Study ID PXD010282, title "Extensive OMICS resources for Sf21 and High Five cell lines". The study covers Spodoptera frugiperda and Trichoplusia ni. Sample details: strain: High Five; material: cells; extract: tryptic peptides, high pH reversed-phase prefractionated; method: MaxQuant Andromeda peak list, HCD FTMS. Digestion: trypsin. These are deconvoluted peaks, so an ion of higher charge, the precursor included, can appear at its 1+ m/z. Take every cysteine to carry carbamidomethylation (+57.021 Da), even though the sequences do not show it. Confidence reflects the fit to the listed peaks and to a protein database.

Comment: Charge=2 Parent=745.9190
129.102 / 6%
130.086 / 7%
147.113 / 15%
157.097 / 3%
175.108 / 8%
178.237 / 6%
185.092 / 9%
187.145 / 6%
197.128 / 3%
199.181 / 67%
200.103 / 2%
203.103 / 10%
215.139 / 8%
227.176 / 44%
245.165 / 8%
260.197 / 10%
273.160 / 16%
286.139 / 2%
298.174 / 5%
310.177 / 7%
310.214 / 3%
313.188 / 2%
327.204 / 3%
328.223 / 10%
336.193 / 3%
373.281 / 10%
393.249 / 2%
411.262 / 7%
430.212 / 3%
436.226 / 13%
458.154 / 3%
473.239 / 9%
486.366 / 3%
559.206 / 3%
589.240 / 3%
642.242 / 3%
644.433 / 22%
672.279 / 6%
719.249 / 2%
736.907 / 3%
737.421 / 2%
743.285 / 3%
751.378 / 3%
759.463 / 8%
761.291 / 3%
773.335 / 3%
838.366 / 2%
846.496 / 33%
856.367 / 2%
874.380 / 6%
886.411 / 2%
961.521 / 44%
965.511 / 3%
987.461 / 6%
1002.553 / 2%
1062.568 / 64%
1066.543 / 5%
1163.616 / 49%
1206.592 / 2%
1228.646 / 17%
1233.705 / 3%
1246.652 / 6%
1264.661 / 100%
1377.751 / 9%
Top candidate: ILTTTDSDGTILLK (0.99)
Modified residues: none
Monoisotopic mass: 1489.8239 Da
Explained intensity: 78%
Backbone bonds with an ion: 12 of 13
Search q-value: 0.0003
From protein: Zinc finger protein 2 homolog (LOC113494155, A0A7E5VII0)
Position in protein: 259-272
Neutral mass: 1489.823 Da
Residues the ladder does not order: G9-T10
Peak assignments:
129.102 / 6% (y1-H2O)
130.086 / 7% (y1-NH3)
147.113 / 15% (y1)
157.097 / 3% (n/a)
175.108 / 8% (internal-TT-CO)
178.237 / 6% (n/a)
185.092 / 9% (internal-TT-H2O)
187.145 / 6% (internal-LT-CO)
197.128 / 3% (internal-LT-H2O)
199.181 / 67% (a2)
200.103 / 2% (n/a)
203.103 / 10% (internal-TT)
215.139 / 8% (internal-LT)
227.176 / 44% (b2)
245.165 / 8% (n/a)
260.197 / 10% (y2)
273.160 / 16% (n/a)
286.139 / 2% (n/a)
298.174 / 5% (n/a)
310.177 / 7% (n/a)
310.214 / 3% (b3-H2O)
313.188 / 2% (n/a)
327.204 / 3% (n/a)
328.223 / 10% (b3)
336.193 / 3% (n/a)
373.281 / 10% (y3)
393.249 / 2% (n/a)
411.262 / 7% (b4-H2O)
430.212 / 3% (n/a)
436.226 / 13% (n/a)
458.154 / 3% (n/a)
473.239 / 9% (n/a)
486.366 / 3% (y4)
559.206 / 3% (n/a)
589.240 / 3% (n/a)
642.242 / 3% (n/a)
644.433 / 22% (y6)
672.279 / 6% (n/a)
719.249 / 2% (n/a)
736.907 / 3% (precursor-H2O++)
737.421 / 2% (n/a)
743.285 / 3% (n/a)
751.378 / 3% (n/a)
759.463 / 8% (y7)
761.291 / 3% (n/a)
773.335 / 3% (n/a)
838.366 / 2% (n/a)
846.496 / 33% (y8)
856.367 / 2% (n/a)
874.380 / 6% (n/a)
886.411 / 2% (b9-H2O)
961.521 / 44% (y9)
965.511 / 3% (n/a)
987.461 / 6% (b10-H2O)
1002.553 / 2% (n/a)
1062.568 / 64% (y10)
1066.543 / 5% (n/a)
1163.616 / 49% (y11)
1206.592 / 2% (n/a)
1228.646 / 17% (n/a)
1233.705 / 3% (n/a)
1246.652 / 6% (y12-H2O)
1264.661 / 100% (y12)
1377.751 / 9% (y13)